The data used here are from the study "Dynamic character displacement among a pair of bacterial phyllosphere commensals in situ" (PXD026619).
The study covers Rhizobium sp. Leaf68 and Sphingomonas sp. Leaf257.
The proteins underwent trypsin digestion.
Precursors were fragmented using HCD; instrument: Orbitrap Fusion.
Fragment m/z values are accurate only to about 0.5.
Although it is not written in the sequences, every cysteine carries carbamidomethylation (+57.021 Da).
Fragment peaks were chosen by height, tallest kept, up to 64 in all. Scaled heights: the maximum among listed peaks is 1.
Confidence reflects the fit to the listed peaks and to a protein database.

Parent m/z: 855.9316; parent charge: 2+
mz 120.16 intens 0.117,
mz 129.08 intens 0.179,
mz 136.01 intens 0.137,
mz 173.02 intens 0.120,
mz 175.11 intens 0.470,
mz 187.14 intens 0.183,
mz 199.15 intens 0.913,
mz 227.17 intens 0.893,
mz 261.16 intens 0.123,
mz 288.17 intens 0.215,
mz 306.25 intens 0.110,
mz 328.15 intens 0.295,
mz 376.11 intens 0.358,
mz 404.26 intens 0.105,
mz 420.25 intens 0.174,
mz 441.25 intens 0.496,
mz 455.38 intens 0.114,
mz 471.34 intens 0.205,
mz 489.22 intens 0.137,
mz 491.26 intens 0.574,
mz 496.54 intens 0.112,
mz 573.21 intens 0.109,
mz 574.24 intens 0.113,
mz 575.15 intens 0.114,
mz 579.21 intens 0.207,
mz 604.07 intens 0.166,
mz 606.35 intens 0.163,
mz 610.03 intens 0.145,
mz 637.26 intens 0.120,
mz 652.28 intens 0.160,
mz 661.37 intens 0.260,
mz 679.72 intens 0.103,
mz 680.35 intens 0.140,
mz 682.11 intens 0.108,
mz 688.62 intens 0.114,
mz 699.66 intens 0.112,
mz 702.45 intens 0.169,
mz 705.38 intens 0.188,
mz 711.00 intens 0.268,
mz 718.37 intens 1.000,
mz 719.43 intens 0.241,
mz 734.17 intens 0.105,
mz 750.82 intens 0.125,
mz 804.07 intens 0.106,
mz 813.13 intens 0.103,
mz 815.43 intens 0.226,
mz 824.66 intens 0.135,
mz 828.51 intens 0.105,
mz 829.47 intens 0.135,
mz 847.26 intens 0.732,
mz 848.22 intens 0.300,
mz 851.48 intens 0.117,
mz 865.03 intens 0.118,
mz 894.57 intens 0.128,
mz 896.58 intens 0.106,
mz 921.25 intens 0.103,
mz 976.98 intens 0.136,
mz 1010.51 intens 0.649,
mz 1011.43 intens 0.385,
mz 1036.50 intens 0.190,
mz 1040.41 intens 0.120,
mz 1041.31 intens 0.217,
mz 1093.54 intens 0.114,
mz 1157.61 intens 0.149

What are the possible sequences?
LIVDLM(+15.99)YEGGIANMR (near certain)

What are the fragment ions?
y1	175.11
y2	306.25
y3	420.25
y4	491.26
y6	661.37
y7	718.37
y9	1010.51
y10	1157.61
y10++	579.21
b2	227.17
b4	441.25
y2-H2O	288.17
a2	199.15
imm(Y)	136.01
y7 iso1	719.43
y9 iso1	1011.43

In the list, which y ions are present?
y1, y2, y3, y4, y6, y7, y9 and y10.

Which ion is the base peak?
m/z 718.37 represents y7, namely the last 7 residues (GGIANMR), charge 1+.